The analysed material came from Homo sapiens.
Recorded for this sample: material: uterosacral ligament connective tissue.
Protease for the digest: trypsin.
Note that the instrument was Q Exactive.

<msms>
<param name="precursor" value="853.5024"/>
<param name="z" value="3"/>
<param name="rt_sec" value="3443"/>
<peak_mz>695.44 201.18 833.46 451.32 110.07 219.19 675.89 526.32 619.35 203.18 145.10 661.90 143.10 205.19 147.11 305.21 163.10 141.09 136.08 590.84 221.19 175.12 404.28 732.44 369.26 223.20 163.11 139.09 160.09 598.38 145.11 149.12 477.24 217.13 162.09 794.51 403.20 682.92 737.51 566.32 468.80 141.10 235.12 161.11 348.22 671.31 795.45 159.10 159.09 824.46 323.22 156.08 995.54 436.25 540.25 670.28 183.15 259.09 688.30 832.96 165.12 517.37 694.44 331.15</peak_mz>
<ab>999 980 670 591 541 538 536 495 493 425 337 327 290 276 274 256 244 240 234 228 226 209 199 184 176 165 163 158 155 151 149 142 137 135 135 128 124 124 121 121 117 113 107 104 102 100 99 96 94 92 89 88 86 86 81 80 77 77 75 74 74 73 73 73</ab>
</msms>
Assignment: (itraq8)-K(itraq8)AQDEGLLSDVVPFK(itraq8)
Confidence: very high
Mods: an iTRAQ 8-plex tag on the N-terminus, an iTRAQ 8-plex tag on K1 and an iTRAQ 8-plex tag on K15
Formula: C95[13C]21H192N27[15N]3O33
Backbone bonds with an ion: 12 of 14
From protein: Trifunctional enzyme subunit beta, mitochondrial (HADHB, P55084)
Taxon: Homo sapiens
Precursor neutral mass: 2557.485 Da
Stretches of unproven order: A2-Q3, S9-D10
Peak labels:
451.32	y1
598.38	y2
695.44	y3
348.22	y3 2+
794.51	y4
737.51	b1
369.26	b1 2+
468.80	b3 2+
526.32	b4 2+
590.84	b5 2+
619.35	b6 2+
675.89	b7 2+
732.44	b8 2+
833.46	b10 2+
824.46	b10-H2O 2+
305.21	tag ion